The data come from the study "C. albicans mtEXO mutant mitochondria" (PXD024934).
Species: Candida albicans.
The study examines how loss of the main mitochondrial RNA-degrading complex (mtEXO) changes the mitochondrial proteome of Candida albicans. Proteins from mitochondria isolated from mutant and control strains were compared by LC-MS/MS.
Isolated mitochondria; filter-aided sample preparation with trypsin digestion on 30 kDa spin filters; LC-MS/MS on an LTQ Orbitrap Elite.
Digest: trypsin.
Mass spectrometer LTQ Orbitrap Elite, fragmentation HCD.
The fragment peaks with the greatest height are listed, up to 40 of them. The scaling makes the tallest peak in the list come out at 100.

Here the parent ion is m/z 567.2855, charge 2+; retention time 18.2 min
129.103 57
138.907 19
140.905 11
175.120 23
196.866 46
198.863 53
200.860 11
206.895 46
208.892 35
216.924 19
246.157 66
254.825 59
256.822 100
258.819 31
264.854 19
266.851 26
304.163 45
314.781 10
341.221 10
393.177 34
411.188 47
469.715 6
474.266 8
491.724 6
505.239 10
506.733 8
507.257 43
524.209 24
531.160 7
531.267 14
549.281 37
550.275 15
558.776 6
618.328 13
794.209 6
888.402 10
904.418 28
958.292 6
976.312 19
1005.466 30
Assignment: KTGNDISGDAR [99%]
PTMs: none
Elemental formula: C44H76N16O19
Matched intensity: 17%
Bond coverage: 6 of 10
Taxon: Candida albicans
Measured neutral mass: 1132.556 Da
Residues the ladder does not order: G3-D5, S7-D9
Assigned peaks: {"175.120": "y1", "246.157": "y2", "505.239": "y5", "618.328": "y6", "904.418": "y9", "1005.466": "y10", "558.776": "prec-NH3^2+"}